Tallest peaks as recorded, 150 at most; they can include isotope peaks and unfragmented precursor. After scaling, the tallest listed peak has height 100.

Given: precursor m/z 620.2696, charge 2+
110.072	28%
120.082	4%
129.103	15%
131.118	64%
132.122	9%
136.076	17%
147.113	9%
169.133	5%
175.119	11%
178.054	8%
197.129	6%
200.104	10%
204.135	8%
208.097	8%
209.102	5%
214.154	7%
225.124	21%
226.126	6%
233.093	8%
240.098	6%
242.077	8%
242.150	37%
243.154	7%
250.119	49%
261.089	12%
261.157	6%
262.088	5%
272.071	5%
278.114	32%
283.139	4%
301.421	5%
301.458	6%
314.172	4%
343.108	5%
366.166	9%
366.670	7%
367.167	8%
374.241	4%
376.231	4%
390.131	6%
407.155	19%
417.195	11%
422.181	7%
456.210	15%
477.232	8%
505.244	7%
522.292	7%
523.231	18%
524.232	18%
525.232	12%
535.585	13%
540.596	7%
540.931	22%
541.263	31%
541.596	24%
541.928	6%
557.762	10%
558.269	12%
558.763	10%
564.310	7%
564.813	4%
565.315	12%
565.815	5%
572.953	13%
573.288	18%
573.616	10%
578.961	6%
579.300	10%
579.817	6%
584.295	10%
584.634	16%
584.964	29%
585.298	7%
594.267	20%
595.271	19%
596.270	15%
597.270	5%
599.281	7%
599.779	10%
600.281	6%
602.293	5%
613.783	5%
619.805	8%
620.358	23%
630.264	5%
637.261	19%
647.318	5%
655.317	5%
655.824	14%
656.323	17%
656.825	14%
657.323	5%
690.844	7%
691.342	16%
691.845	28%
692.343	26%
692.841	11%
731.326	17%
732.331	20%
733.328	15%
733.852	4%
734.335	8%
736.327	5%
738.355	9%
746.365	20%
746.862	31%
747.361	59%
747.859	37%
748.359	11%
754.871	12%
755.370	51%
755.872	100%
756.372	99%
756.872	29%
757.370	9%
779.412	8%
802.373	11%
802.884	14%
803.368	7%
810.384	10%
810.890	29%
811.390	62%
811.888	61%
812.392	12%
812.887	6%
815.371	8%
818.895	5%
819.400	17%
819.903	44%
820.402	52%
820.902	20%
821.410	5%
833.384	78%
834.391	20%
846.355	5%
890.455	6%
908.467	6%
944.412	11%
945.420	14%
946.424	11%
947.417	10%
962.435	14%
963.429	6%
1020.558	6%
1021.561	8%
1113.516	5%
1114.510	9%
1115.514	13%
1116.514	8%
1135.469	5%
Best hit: NYEPVC[Carbamidomethyl]GTDGK
Confidence: confident
Also possible: none found
Explained intensity: 15%
Cleavages seen: 7 of 10
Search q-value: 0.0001
Species: Danio rerio
Precursor neutral mass: 1238.525 Da
Order not shown by the fragments: N1-Y2, G7-D9
Assignments:
y(1)	147.113
y(2)	204.135
y(5)	477.232
y(6)	637.261
y(7)	736.327
y(8)	833.384
y(8)^2	417.195
y(9)	962.435
b(2)	278.114
b(3)	407.155
y(1)-H2O	129.103
y(8)-H2O	815.371
y(9)-H2O	944.412
b(2)-NH3	261.089
b(3)-NH3	390.131
a(2)	250.119
immonium Y	136.076
y(8) isotope	834.391
y(9) isotope	963.429

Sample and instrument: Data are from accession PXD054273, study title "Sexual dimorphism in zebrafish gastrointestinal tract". Sample origin: Danio rerio. Label-free proteomics of the zebrafish gastrointestinal tract to identify proteins underlying sexual dimorphism in digestion, absorption and drug metabolism. The sample: material: gastrointestinal tract. Peptides were generated by digestion with trypsin. Acquired on Q Exactive HF with HCD.